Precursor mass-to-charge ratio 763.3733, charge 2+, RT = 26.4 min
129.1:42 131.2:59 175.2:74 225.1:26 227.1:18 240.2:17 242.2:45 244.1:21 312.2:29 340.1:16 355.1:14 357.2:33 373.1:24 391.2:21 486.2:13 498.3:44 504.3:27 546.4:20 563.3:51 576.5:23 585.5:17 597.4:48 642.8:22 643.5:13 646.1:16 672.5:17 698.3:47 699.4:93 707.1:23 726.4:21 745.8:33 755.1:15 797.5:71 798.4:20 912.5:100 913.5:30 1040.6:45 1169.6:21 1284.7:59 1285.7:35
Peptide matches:
  LQDEKDAEVWHR 0.99
PTMs: none
Formula: C66H100N20O22
Theoretical neutral mass: 1524.7321 Da
Taxon: Mycolicibacterium smegmatis
Residues whose order the peaks leave open: none
Labelled peaks:
| m/z | ion |
|---|---|
| 912.5 | y7 |
| 175.2 | y1 |
| 797.5 | y6 |
| 1284.7 | y10 |
| 597.4 | y4 |
| 1040.6 | y8 |
| 242.2 | b2 |
| 498.3 | y3 |
| 1285.7 | y10 13C |
| 357.2 | b3 |
| 913.5 | y7 13C |
| 312.2 | y2 |
| 225.1 | b2-NH3 |
| 576.5 | y9-H2O^2+ |
| 707.1 | y11^2+ |
| 642.8 | y10^2+ |
| 726.4 | y5 |
| 1169.6 | y9 |
| 798.4 | y6 13C |
| 585.5 | y9^2+ |
| 340.1 | b3-NH3 |
| 486.2 | b4 |

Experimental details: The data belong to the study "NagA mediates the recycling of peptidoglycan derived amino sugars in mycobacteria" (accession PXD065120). The sample was prepared from Mycolicibacterium smegmatis. The proteins had been digested by trypsin. Source instrument: Orbitrap Fusion. The fragment scans are low resolution (about ±0.5 m/z).